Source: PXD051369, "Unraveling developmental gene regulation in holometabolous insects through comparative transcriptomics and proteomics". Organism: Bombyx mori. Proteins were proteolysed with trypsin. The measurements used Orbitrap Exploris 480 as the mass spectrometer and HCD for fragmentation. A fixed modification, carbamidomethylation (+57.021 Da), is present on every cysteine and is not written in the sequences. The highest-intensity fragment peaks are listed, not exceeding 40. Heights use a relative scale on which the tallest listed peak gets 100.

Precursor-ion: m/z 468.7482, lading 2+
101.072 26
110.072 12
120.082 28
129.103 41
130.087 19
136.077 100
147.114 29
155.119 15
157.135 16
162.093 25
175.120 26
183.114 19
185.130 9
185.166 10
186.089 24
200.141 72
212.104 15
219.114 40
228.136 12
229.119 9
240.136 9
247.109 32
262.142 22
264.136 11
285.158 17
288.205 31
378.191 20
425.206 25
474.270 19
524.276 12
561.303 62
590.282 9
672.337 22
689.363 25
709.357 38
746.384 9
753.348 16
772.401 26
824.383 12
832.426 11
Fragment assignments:
147.114 → y1 +K
262.142 → y2 +D
425.206 → y3 +Y
524.276 → y4 +V
709.357 → y6 +GQ
228.136 → b2 +NL
285.158 → b3 +G
129.103 → y1-H2O
130.087 → y1-NH3
200.141 → a2
101.072 → imm Q
136.077 → imm Y
Candidate: NLGQVYDK
Confidence: probable, 90%
Modifications: none
Elemental formula: C41H65N11O14
Error: +11.3 ppm
Bond coverage: 6 of 7
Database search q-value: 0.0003
Order not fixed by the main ion series: N1-L2